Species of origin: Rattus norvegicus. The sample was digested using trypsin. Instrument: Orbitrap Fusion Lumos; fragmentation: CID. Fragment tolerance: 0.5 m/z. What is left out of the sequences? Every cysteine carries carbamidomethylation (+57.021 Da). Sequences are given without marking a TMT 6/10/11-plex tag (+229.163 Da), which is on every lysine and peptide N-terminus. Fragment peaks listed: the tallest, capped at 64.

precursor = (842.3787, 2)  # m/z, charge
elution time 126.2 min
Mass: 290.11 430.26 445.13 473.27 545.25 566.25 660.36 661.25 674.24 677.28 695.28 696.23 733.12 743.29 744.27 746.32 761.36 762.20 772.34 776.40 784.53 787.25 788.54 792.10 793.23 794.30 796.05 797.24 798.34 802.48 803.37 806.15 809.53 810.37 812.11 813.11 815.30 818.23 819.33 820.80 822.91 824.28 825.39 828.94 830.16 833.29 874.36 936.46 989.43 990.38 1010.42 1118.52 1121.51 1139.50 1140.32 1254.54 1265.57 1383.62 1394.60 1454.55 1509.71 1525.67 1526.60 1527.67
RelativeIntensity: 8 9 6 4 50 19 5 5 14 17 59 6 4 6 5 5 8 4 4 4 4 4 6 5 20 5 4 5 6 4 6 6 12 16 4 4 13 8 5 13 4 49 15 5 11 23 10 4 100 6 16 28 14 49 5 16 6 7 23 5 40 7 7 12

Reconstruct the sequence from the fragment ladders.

Precursor: m/z 842.3787; charge: 2+; neutral mass: 1682.743 Da.

y series from the C-terminal end, starting value H2O + H+ (19.018):
y2 290.11: +271.09 = a gap that may be D + R (this step gives no order)
y4 566.25: +276.14 = a gap that may be E + F, or E + M(+15.99), or L/I + Y (this step gives no order)
y5 695.28: +129.03 = E
y6 810.37: +115.09 = D
y8 1010.42: +200.05 = a gap that may be A + E, or L/I + S, or T + V (this step gives no order)
y9 1139.50: +129.08 = E
y10 1254.54: +115.04 = D
y11 1383.62: +129.08 = E
Gap from the last y ion to MH+: 300.13 = A with the terminal +229.16

The b ladder begins at 1.007 (a proton) and is read from the N-terminus:
b2 430.26: +429.25 = a gap that may be A + E, or L/I + S, or T + V, after taking off the terminal +229.16 (this step gives no order)
b3 545.25: +114.99 = D
b4 674.24: +128.99 = E
b5 761.36: +87.12 = S
b6 874.36: +113.00 = L/I
b7 989.43: +115.07 = D
b8 1118.52: +129.09 = E
b9 1265.57: +147.05 = F
b10 1394.60: +129.03 = E
b11 1509.71: +115.11 = D
What remains between the final b ion and the whole peptide (MH+, less water)? 156.03 = R

AEDESLDEFEDR is the matched peptide, and its calculated mass is 1682.747 Da. Caveat: nothing in these steps tells L from I.

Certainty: 0.99
Peak labels:
- 290.11: y2
- 566.25: y4
- 695.28: y5
- 810.37: y6
- 1010.42: y8
- 1139.50: y9
- 1254.54: y10
- 1383.62: y11
- 430.26: b2
- 545.25: b3
- 674.24: b4
- 761.36: b5
- 874.36: b6
- 989.43: b7
- 1118.52: b8
- 1265.57: b9
- 1394.60: b10
- 1509.71: b11
- 677.28: y5-H2O
- 793.23: y6-NH3
- 1121.51: y9-H2O
- 743.29: b5-H2O
- 833.29: prec-H2O^2
- 696.23: y5 isotope
- 762.20: b5 isotope
- 794.30: y6-NH3 isotope
- 990.38: b7 isotope
- 1140.32: y9 isotope